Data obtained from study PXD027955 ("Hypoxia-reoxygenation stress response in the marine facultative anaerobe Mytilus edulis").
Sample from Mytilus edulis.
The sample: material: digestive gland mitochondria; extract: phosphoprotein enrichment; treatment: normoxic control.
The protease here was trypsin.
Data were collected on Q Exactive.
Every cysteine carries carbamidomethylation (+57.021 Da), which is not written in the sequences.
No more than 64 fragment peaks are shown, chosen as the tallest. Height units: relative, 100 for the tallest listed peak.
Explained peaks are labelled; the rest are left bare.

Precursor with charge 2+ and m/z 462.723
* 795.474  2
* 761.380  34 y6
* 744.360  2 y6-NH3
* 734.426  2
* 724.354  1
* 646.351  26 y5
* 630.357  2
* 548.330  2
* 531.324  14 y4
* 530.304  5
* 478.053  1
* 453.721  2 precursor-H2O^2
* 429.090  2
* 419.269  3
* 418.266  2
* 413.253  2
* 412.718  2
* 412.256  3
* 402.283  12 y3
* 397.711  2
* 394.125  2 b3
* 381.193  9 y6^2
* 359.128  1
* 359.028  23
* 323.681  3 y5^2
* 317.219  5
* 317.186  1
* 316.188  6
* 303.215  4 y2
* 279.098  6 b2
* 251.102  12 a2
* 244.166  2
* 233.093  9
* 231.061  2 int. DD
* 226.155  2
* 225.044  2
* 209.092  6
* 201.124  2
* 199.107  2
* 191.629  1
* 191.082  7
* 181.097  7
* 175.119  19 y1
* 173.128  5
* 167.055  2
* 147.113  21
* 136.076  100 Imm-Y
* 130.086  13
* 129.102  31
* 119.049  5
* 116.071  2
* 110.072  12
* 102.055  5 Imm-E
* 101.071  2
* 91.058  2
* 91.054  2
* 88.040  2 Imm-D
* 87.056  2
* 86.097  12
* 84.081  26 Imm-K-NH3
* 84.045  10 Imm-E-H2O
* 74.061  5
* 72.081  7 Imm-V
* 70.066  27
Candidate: YDDEVKR 0.99
PTMs: none; Monoisotopic mass: 923.4349 Da; Explained intensity: 54%; Bonds covered: 6 of 6; Protein match: NADH dehydrogenase [ubiquinone] iron-sulfur protein 3, mitochondrial (MEDL_313, A0A8S3PMQ7)